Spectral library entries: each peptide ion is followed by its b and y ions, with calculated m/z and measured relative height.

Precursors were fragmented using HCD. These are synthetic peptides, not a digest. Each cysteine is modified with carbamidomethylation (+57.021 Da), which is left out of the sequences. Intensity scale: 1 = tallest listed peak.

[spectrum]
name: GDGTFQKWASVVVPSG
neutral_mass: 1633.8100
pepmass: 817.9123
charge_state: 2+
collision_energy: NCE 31
# ProductMz  RA  Ion
163.071  0.033  y2
173.056  0.004  b2
260.124  1.000  y3
331.125  0.013  b4
359.193  0.093  y4
478.193  0.006  b5
496.235  0.006  b9 2+
539.751  0.028  b10 2+
589.285  0.024  b11 2+
606.252  0.020  b6
638.820  0.013  b12 2+
734.347  0.034  b7
920.426  0.051  b8
991.463  0.057  b9
1078.495  0.051  b10
1177.564  0.110  b11
1276.632  0.092  b12
1375.700  0.115  b13

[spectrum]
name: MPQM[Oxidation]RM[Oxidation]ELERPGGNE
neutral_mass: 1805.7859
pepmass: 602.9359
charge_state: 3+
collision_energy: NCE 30
# ProductMz  RA  Ion
148.060  0.153  y1
229.101  0.050  b2
262.103  0.014  y2
330.651  0.015  b5 2+
357.159  0.018  b3
404.169  0.014  b6 2+
468.690  0.073  b7 2+
473.199  0.062  y5
525.232  0.023  b8 2+
629.300  0.051  y6
652.307  0.062  y11 2+
725.824  0.173  y12 2+
758.343  0.300  y7
773.352  0.035  b13 2+
789.854  0.354  y13 2+
830.374  0.155  b14 2+
838.380  1.000  y14 2+
871.427  0.084  y8
1000.469  0.020  y9

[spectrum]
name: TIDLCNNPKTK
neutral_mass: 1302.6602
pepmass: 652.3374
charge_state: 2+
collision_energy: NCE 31
# ProductMz  RA  Ion
147.113  0.050  y1
215.139  0.310  b2
248.160  0.145  y2
330.166  0.425  b3
376.255  0.025  y3
431.216  0.041  y7 2+
443.250  0.035  b4
473.308  0.316  y4
487.758  0.079  y8 2+
545.271  0.270  y9 2+
587.351  0.069  y5
601.814  0.081  y10 2+
603.281  0.012  b5
701.394  0.172  y6
717.324  0.006  b6
831.367  0.022  b7
861.425  0.427  y7
974.509  0.267  y8
1056.514  0.004  b9
1089.536  1.000  y9
1157.562  0.020  b10
1202.620  0.010  y10

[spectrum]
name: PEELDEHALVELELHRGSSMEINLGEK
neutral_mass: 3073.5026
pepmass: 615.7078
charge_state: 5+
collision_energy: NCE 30
# ProductMz  RA  Ion
147.113  0.567  y1
227.103  0.534  b2
276.155  0.060  y2
333.177  0.567  y3
337.198  0.051  y6 2+
356.145  0.240  b3
425.682  0.320  b7 2+
446.261  0.437  y4
461.201  0.302  b8 2+
469.229  0.062  b4
517.743  0.338  b9 2+
524.272  0.089  y14 3+
560.304  1.000  y5
567.277  0.304  b10 2+
567.286  0.304  y15 3+
584.256  0.261  b5
631.799  0.441  b11 2+
673.388  0.604  y6
688.341  0.236  b12 2+
714.687  0.098  b19 3+
729.362  0.467  y13 2+
752.862  0.083  b13 2+
758.367  0.094  b20 3+
785.904  0.327  y14 2+
801.381  0.408  b21 3+
850.425  0.294  y15 2+

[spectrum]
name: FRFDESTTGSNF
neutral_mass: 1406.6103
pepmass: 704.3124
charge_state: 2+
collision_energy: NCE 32
# ProductMz  RA  Ion
166.086  0.567  y1
280.129  0.589  y2
304.177  0.204  b2
367.161  0.093  y3
391.677  0.049  b6 2+
424.183  0.149  y4
442.201  0.023  b7 2+
451.245  0.069  b3
492.725  0.025  b8 2+
525.230  0.108  y5
564.751  0.053  b10 2+
566.272  0.788  b4
695.315  0.842  b5
782.347  0.691  b6
883.394  1.000  b7
984.442  0.672  b8
1041.464  0.783  b9
1128.496  0.873  b10
1242.539  0.451  b11
1260.549  0.031  y11

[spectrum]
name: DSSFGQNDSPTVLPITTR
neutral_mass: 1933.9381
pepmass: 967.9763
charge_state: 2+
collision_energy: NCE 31
# ProductMz  RA  Ion
175.119  0.041  y1
203.066  0.011  b2
276.167  0.046  y2
290.098  0.028  b3
377.214  0.108  y3
437.167  0.013  b4
490.298  0.021  y4
494.188  0.019  b5
499.306  0.015  y9 2+
587.351  1.000  y5
622.247  0.030  b6
700.435  0.426  y6
736.290  0.032  b7
799.504  0.053  y7
851.317  0.023  b8
900.551  0.039  y8
938.349  0.027  b9
997.604  0.480  y9
1084.636  0.225  y10
1136.449  0.004  b11
1199.663  0.118  y11
1235.517  0.013  b12
1313.706  0.149  y12
1348.602  0.012  b13
1441.765  0.012  y13
1498.786  0.042  y14

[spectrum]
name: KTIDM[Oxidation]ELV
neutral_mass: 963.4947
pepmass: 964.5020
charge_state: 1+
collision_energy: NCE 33
# ProductMz  RA  Ion
118.086  0.163  y1
231.170  0.649  y2
605.296  0.858  b5
734.339  1.000  b6
847.423  0.361  b7

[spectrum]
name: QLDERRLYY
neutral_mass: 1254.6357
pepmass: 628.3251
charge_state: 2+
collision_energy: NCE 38
# ProductMz  RA  Ion
182.081  0.480  y1
242.150  0.071  b2
345.145  0.186  y2
357.177  0.045  b3
385.719  0.499  y5 2+
399.714  0.236  b6 2+
450.240  1.000  y6 2+
456.257  0.203  b7 2+
507.754  0.123  y7 2+
537.788  0.532  b8 2+
564.296  0.056  y8 2+
614.330  0.167  y4
642.321  0.044  b5
899.473  0.062  y6
1014.500  0.049  y7

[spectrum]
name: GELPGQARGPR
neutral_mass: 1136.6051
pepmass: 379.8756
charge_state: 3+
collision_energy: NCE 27
# ProductMz  RA  Ion
175.119  0.010  y1
187.071  0.110  b2
278.669  0.003  y5 2+
300.155  0.011  b3
329.193  0.011  y3
342.699  0.006  y6 2+
371.209  0.064  y7 2+
419.736  1.000  y8 2+
476.278  0.236  y9 2+
540.799  0.001  y10 2+
556.331  0.002  y5
741.411  0.004  y7

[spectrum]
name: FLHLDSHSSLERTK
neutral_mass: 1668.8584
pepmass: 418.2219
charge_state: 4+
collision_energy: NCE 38
# ProductMz  RA  Ion
147.113  0.703  y1
202.634  0.045  y3 2+
216.134  0.058  y5 3+
248.160  0.197  y2
261.160  0.074  b2
319.842  0.170  y8 3+
323.698  0.101  y5 2+
348.853  0.072  y9 3+
387.195  0.038  y10 3+
398.219  0.350  b3
404.262  0.366  y3
410.730  0.227  y7 2+
424.890  0.044  y11 3+
470.576  0.093  y12 3+
479.259  0.295  y8 2+
533.304  0.644  y4
580.289  0.237  y10 2+
626.330  0.057  b5
636.831  0.103  y11 2+
646.388  0.641  y5
733.420  0.848  y6
820.452  1.000  y7
1044.543  0.039  y9

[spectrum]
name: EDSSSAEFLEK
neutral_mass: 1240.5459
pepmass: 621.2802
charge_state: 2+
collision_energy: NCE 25
# ProductMz  RA  Ion
147.113  0.186  y1
245.077  0.276  b2
276.155  0.257  y2
332.109  0.067  b3
389.239  0.216  y3
412.213  0.023  y7 2+
419.141  0.029  b4
455.729  0.075  y8 2+
499.245  0.081  y9 2+
506.173  0.021  b5
536.308  0.419  y4
556.759  0.010  y10 2+
577.210  0.015  b6
665.350  0.535  y5
706.253  0.025  b7
736.388  0.774  y6
823.420  1.000  y7
853.321  0.007  b8
910.452  0.427  y8
966.405  0.012  b9
997.484  0.569  y9
1095.448  0.018  b10
1112.511  0.078  y10